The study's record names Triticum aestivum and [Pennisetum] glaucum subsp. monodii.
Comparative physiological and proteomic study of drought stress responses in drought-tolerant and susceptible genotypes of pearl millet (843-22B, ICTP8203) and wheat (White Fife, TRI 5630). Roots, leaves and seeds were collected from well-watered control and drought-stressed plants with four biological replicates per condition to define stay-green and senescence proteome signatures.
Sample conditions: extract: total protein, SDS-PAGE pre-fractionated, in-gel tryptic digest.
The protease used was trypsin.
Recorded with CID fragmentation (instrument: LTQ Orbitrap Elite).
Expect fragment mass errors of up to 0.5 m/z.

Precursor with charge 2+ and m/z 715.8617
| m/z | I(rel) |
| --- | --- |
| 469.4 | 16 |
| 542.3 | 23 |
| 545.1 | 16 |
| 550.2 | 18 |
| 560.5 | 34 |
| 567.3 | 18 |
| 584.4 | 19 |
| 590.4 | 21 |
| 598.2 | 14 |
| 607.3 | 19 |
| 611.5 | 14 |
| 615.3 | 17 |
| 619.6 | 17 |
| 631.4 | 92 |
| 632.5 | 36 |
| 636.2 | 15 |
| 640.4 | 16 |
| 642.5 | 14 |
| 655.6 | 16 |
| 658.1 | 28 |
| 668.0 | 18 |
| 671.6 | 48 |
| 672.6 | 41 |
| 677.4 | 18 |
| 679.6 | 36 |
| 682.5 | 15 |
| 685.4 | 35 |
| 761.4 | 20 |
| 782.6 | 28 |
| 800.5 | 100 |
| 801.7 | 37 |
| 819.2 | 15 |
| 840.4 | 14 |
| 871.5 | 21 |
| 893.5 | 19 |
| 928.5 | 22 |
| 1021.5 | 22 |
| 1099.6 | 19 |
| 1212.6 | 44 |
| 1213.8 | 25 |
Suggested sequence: ALM[+15.9949]LDAPAEK[+43.0058]IEA (prob. 90%)
Formula: C61H103N15O22S
Explained peaks:
y7 800.5
y8 +A 871.5
b5 560.5
b6 +A 631.4
b9 +PAE 928.5
b11 +K[+43.0058]I 1212.6
b5-H2O 542.3
b12^2 or y12-H2O^2 671.6
y10 or b10 1099.6
y7 13C 801.7